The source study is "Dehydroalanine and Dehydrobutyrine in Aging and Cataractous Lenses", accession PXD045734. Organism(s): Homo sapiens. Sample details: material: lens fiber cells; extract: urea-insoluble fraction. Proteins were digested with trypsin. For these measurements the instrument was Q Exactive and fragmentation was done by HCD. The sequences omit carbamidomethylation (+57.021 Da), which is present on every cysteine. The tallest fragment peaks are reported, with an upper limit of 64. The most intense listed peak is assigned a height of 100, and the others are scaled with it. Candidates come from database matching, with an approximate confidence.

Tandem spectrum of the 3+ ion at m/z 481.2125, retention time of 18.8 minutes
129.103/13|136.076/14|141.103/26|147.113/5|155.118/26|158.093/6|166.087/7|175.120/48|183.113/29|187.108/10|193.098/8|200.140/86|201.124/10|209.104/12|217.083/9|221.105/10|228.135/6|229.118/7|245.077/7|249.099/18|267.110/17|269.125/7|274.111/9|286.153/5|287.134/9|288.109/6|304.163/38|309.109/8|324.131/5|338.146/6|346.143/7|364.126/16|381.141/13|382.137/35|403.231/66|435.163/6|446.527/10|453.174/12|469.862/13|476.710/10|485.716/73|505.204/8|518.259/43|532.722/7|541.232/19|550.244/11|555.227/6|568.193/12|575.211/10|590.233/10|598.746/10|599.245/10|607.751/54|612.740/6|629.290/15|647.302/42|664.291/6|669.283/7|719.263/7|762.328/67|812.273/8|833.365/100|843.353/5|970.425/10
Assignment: NIDEHAN[Deamidated]EDVER
Estimated confidence: high, 99%
Mods: deamidation on N7 | Calculated mass: 1440.6117 Da | Explained intensity: 73% | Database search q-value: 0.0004 | Measured neutral mass: 1440.616 Da | Order not shown by the fragments: D3-E4
Marked peaks:
129.103/13 ?|136.076/14 ?|141.103/26 ?|147.113/5 ?|155.118/26 ?|158.093/6 y1-NH3|166.087/7 ?|175.120/48 y1|183.113/29 ?|187.108/10 ?|193.098/8 ?|200.140/86 a2|201.124/10 int ID-CO|209.104/12 int HA|217.083/9 int DE-CO|221.105/10 ?|228.135/6 b2|229.118/7 int ID|245.077/7 int DE|249.099/18 int EH-H2O|267.110/17 int EH|269.125/7 ?|274.111/9 ?|286.153/5 y2-H2O|287.134/9 y2-NH3|288.109/6 ?|304.163/38 y2|309.109/8 ?|324.131/5 int HAN[Deamidated]|338.146/6 int EHA|346.143/7 ?|364.126/16 int DEH-H2O|381.141/13 ?|382.137/35 int DEH|403.231/66 y3|435.163/6 ?|446.527/10 ?|453.174/12 int DEHA|469.862/13 ?|476.710/10 y8-H2O(2+)|485.716/73 y8(2+)|505.204/8 ?|518.259/43 y4|532.722/7 ?|541.232/19 y9-H2O(2+)|550.244/11 ?|555.227/6 ?|568.193/12 ?|575.211/10 ?|590.233/10 ?|598.746/10 y10-H2O(2+)|599.245/10 y10-H2O(2+) M+1|607.751/54 y10(2+)|612.740/6 ?|629.290/15 y5-H2O|647.302/42 y5|664.291/6 y11(2+)|669.283/7 ?|719.263/7 ?|762.328/67 y6|812.273/8 ?|833.365/100 y7|843.353/5 ?|970.425/10 y8